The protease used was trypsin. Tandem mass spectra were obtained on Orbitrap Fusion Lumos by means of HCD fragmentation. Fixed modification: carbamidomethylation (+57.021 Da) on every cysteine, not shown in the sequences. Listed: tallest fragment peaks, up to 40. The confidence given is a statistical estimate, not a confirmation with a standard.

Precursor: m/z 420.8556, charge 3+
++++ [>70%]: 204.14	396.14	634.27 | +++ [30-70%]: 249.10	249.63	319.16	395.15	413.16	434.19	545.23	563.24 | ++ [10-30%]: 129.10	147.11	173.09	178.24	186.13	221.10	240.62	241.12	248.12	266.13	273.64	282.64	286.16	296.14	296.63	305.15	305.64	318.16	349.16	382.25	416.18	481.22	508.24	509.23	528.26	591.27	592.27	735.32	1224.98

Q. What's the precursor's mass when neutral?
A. The neutral mass is 1259.545 Da, from (m/z − 1.00728) × 3.

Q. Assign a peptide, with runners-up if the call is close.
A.
1) QHM(ox)LTAEDDGK (prob. 0.99)

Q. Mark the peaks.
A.
147.11,y1
204.14,y2
319.16,y3
434.19,y4
563.24,y5
634.27,y6
735.32,y7
266.13,b2
413.16,b3
129.10,y1-H2O
186.13,y2-H2O
416.18,y4-H2O
545.23,y5-H2O
248.12,b2-H2O
249.10,b2-NH3
349.16,b3-CH4SO
395.15,b3-H2O
396.14,b3-NH3
508.24,b4-H2O
305.15,b5-H2O(2+)
305.64,b5-NH3(2+)
173.09,TA internal

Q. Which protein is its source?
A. Up-regulated in Daf-2 domain-containing protein (pud-1.2, G5EET8), residues 114 to 124.

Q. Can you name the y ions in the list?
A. y1, y2, y3, y4, y5, y6 and y7.

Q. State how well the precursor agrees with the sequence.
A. Theory gives m/z 420.8557; the error is then -0.2 ppm.